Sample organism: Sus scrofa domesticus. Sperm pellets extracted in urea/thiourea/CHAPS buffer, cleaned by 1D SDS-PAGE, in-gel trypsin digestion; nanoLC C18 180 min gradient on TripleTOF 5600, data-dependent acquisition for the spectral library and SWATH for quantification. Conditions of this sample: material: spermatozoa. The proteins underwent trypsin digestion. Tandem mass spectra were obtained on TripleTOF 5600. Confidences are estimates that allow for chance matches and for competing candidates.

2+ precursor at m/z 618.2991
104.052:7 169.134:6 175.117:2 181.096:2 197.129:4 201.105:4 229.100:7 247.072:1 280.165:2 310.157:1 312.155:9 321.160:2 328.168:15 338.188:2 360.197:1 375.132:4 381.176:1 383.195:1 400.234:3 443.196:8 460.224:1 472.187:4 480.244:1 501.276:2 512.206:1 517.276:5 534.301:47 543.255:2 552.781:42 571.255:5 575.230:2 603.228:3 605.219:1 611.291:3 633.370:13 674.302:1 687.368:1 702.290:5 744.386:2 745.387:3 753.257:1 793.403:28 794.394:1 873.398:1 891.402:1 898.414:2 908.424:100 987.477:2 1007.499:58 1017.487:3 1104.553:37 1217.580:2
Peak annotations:
104.052,imm(M)
169.134,PV-CO internal
175.117,y1
197.129,PV internal
201.105,a2
229.100,b2
310.157,b3-H2O
312.155,PVD internal
321.160,y2-NH3
328.168,b3
338.188,y2
375.132,VDC(+57.02) internal
443.196,b4
472.187,PVDC(+57.02) internal
517.276,y4-NH3
534.301,y4
552.781,y9²⁺
571.255,PVDC(+57.02)V internal
575.230,a5
603.228,b5
633.370,y5
674.302,a6
702.290,b6
793.403,y6
891.402,y7-NH3
898.414,b8
908.424,y7
1007.499,y8
1104.553,y9
Ranking:
1) MPVDC(+57.02)VPVYR (very strong, 99%)
Intensity explained: 91% | Bonds covered: 8 of 9 | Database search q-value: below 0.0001 | Residues whose order the peaks leave open: P7-V8